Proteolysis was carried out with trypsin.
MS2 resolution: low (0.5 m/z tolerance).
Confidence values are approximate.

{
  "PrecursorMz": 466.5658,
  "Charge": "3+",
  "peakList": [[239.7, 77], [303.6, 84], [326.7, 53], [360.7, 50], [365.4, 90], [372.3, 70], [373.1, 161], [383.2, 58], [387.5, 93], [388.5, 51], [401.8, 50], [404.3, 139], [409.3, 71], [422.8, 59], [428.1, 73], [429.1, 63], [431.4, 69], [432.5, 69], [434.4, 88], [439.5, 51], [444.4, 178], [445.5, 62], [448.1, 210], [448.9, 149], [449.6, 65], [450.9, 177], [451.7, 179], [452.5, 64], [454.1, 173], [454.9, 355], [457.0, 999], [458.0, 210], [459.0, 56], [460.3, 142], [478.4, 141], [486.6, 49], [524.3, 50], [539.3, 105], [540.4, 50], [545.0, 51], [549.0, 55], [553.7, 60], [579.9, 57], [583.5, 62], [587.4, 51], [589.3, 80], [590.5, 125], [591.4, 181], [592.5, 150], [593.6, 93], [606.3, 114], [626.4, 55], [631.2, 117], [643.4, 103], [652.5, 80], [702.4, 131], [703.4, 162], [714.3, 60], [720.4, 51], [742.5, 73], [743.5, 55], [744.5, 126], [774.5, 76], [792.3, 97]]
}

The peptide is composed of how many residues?
A total of 11 residues.

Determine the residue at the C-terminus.
The residue is lysine (K).

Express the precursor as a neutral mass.
Using (m/z − 1.00728) × 3, the mass is 1396.676 Da.

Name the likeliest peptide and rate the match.
#1 HNIIQNSEEWK (0.98)

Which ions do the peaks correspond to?
303.6: b5 2+, 360.7: b6 2+, 365.4: b3, 404.3: b7 2+, 478.4: b4, 591.4: y4, 606.3: b5, 626.4: b10 2+, 631.2: y10 2+, 702.4: b6-H2O, 720.4: b6, 792.3: y6

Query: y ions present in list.
y4, y6 and y10.